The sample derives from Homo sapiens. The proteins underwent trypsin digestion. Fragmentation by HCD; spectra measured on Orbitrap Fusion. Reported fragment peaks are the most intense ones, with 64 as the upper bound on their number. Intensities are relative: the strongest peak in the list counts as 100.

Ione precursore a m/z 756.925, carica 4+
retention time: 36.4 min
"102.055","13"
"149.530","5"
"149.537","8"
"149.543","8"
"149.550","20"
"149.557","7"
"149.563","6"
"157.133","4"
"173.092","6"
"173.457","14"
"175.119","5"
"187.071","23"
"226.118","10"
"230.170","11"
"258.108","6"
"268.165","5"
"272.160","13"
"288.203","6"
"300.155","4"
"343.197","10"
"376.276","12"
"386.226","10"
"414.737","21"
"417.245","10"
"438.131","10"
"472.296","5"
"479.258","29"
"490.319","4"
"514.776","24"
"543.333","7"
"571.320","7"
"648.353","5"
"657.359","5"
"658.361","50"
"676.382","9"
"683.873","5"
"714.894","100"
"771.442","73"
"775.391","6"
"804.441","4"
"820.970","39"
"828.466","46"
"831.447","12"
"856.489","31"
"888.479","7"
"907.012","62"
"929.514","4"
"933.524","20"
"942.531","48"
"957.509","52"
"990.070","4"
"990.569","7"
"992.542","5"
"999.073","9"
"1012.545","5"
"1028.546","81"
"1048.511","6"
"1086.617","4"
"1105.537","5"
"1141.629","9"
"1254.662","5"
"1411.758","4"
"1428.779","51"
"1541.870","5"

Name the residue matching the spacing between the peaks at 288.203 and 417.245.
The spacing of 129.042 matches glutamate (E), whose residue mass is 129.043.

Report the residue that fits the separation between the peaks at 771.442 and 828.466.
They sit 57.024 apart, and that matches glycine (G) (residue mass 57.021).

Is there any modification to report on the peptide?
Yes, the peptide bears a TMT 6/10/11-plex tag on the N-terminus and a TMT 6/10/11-plex tag on K19.

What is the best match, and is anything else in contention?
{"(tmt)-EIADLGEALATAVIPQWQK(tmt)DELR": "almost certain, 99%"}

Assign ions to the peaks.
102.055 imm E, 173.092 internal AT, 175.119 y1, 187.071 internal AD, 226.118 internal PQ, 230.170 whole tag, 258.108 internal GEA, 272.160 internal TAV, 288.203 y2, 300.155 internal IAD, 343.197 internal ATAV, 417.245 y3, 472.296 b2, 543.333 b3, 657.359 y8-H2O 2+, 658.361 b4, 714.894 y9 2+, 771.442 b5, 820.970 y11 2+, 828.466 b6, 856.489 y12 2+, 907.012 y13 2+, 929.514 a7, 933.524 y14-H2O 2+, 942.531 y14 2+, 957.509 b7, 990.070 y15-H2O 2+, 990.569 y15-H2O 2+ isotope, 999.073 y15 2+, 1012.545 internal PQWQK(tmt)D, 1028.546 b8, 1141.629 b9, 1411.758 y9-NH3, 1428.779 y9, 1541.870 y10

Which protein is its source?
Alanine--tRNA ligase, cytoplasmic (AARS1, P49588), residues 794 to 816.